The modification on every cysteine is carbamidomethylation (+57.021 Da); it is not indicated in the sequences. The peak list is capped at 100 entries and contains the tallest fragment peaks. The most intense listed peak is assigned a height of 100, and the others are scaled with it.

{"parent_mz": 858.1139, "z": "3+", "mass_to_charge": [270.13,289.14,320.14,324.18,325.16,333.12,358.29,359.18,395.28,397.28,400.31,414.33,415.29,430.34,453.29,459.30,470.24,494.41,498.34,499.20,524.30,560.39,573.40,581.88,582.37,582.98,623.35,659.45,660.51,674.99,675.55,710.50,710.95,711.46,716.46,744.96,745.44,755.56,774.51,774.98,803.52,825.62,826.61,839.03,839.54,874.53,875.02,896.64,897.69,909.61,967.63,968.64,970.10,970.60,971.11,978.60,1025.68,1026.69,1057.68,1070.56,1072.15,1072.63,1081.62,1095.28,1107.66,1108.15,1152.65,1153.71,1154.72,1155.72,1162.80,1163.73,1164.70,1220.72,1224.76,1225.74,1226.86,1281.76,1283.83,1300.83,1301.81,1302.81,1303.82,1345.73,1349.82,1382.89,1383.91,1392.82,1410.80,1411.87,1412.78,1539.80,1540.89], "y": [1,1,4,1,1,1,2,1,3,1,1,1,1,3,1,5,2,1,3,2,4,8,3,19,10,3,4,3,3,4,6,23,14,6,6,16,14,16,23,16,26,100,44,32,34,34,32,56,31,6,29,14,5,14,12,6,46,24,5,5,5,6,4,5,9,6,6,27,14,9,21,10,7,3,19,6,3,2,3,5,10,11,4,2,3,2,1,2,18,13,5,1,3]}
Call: LRDLSGLPDADAWHEAPGQIALAR (0.99)
PTMs: none; Calculated mass: 2571.3194 Da; Error: +0.2 ppm; Share of listed intensity explained: 65%; Bonds covered: 11 of 23; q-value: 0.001; Measured neutral mass: 2571.320 Da
Ion assignments: y4 (430.34), y8 (825.62), y9 +A (896.64), y10 +E (1025.68), y11 +H (1162.80), y11^2 (581.88), y12^2 +W (674.99), y15^2 +ADA (803.52), y17^2 +PD (909.61), b4 (498.34), b7 +SGL (755.56), b9 +PD (967.63), b11 +AD (1153.71), b12 +A (1224.76), b13 +W (1410.80), b14^2 +H (774.51), b15^2 +E (839.03), b16^2 +A (874.53), b20^2 (1072.15), b21^2 +A (1107.66), y13^2 or y7-18 (710.50), y8 iso1 (826.61), y9 iso1 (897.69), b9 iso1 (968.64), y10 iso1 (1026.69), b11 iso1 (1154.72), y11 iso1 (1163.73), b12 iso1 (1225.74), b13 iso1 (1411.87)

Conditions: Sample organism: Acidithiobacillus caldus. Conditions of this sample: material: planktonic cells. Digestion enzyme: trypsin. Spectra were acquired on LTQ Orbitrap Elite. The fragment scans are low resolution (about ±0.5 m/z).